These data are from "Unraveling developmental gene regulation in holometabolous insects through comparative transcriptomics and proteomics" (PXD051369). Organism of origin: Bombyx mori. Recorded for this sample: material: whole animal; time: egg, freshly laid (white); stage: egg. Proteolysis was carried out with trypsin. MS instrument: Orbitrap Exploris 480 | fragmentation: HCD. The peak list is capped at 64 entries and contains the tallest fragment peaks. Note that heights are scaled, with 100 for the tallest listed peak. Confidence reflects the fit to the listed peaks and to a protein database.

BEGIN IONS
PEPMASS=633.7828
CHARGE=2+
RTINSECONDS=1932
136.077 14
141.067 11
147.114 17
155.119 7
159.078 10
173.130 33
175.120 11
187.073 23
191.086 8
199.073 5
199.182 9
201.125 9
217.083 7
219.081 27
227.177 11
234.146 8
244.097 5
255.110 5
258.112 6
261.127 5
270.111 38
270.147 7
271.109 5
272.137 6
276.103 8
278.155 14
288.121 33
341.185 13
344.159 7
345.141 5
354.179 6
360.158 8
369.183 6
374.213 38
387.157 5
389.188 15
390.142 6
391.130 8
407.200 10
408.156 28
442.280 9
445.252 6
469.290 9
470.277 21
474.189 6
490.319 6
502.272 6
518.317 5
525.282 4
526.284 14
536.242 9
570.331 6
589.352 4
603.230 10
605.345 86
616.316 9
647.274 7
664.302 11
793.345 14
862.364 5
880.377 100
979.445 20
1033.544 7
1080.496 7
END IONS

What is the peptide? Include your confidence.
  ADTVSEQEEMK	very strong, 99%

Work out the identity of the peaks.
y(1) 147.114 | a(2) 159.078 | b(2) 187.073 | y(2)-NH3 261.127 | b(3)-H2O 270.111 | y(2) 278.155 | b(3) 288.121 | internal SEQ 345.141 | b(4)-H2O 369.183 | y(3)-H2O 389.188 | y(3) 407.200 | internal SEQE 474.189 | y(4) 536.242 | y(5)-NH3 647.274 | y(5) 664.302 | y(6) 793.345 | y(7)-H2O 862.364 | y(7) 880.377 | y(8) 979.445 | y(9) 1080.496

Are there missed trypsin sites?
It has none.

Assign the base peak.
The ion y(7) accounts for m/z 880.377: the last 7 residues (SEQEEMK), charge 1+.

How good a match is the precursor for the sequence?
With a calculated m/z of 633.7795, the error comes to +5.1 ppm.

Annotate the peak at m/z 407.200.
m/z 407.200 is y(3): the last 3 residues (EMK), charge 1+.